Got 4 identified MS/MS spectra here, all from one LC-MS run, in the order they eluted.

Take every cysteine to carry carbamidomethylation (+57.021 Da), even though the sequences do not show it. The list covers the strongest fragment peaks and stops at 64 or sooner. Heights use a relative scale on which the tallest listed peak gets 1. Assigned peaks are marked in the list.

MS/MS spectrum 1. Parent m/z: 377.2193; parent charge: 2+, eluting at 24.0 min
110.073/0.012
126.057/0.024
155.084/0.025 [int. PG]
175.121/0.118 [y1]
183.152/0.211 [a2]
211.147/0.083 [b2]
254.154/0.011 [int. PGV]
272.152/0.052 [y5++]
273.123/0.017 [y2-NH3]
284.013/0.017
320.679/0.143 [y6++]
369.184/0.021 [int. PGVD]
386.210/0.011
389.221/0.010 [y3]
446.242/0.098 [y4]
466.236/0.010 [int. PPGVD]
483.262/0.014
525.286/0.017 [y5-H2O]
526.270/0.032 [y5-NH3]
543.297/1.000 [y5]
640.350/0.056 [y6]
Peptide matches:
  LPPGVDR	very strong

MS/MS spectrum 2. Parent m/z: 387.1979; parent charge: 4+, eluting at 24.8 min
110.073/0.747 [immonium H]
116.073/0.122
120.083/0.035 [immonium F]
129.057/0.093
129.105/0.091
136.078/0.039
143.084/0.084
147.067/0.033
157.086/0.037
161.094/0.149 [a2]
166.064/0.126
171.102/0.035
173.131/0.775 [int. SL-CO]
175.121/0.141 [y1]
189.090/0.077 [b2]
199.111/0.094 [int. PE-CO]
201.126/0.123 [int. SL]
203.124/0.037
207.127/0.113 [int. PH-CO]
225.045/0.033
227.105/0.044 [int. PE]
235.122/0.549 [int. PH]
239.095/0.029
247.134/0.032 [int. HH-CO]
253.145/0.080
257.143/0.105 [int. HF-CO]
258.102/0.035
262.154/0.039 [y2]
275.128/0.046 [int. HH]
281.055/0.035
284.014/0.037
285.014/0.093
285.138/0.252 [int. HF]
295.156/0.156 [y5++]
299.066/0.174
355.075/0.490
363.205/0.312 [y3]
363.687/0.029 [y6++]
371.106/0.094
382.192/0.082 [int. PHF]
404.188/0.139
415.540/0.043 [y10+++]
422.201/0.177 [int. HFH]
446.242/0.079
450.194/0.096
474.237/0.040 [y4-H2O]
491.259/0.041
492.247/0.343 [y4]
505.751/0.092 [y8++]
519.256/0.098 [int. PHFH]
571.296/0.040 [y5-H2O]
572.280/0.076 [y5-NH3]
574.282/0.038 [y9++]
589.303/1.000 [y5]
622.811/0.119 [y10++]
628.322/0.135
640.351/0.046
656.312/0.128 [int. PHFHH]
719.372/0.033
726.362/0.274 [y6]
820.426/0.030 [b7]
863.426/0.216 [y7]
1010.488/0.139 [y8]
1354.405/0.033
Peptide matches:
  TSLPHFHHPETSR	very strong

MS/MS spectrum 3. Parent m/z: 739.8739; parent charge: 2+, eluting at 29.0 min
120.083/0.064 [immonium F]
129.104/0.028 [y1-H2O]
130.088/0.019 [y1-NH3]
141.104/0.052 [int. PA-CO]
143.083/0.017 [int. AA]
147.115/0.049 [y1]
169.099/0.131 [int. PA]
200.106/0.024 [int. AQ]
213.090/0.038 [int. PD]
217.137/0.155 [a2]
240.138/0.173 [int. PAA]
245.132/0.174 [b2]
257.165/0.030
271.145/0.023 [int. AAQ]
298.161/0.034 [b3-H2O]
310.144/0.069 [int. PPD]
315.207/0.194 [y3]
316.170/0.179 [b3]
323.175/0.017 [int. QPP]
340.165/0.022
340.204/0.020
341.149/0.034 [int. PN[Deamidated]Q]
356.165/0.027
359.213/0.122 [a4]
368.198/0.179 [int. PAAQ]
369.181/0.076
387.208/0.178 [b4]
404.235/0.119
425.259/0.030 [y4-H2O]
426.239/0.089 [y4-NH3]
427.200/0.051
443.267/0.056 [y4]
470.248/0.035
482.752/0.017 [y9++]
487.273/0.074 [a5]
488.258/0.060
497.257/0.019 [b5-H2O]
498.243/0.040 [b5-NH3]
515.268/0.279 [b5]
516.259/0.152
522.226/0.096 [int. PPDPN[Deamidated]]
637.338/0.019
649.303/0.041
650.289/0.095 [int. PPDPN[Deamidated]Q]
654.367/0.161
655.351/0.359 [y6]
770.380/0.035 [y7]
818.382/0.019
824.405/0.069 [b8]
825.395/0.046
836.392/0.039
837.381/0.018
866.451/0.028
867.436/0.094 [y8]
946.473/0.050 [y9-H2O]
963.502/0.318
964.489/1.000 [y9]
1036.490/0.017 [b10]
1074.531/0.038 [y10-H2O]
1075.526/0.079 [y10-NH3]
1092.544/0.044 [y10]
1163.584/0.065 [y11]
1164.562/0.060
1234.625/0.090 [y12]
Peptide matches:
  FPAAQPPDPN[Deamidated]QPAK	very strong

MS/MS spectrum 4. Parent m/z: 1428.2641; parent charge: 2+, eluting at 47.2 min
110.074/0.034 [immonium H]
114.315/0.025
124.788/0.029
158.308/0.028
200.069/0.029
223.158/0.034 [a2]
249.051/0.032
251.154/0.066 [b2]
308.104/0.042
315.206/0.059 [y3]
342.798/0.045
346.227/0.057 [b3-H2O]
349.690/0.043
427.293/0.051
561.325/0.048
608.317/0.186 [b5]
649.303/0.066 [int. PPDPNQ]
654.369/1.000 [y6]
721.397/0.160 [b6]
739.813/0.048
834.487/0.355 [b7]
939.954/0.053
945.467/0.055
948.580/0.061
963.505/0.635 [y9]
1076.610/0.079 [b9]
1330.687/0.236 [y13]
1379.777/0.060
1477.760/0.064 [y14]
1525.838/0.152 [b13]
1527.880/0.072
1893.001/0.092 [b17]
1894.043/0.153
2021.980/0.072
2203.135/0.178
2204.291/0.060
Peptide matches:
  HLIEDLIIESSKFPAAQPPDPNQPAK	strong

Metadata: Sample from Homo sapiens. The protease used was trypsin. Fragmentation | HCD.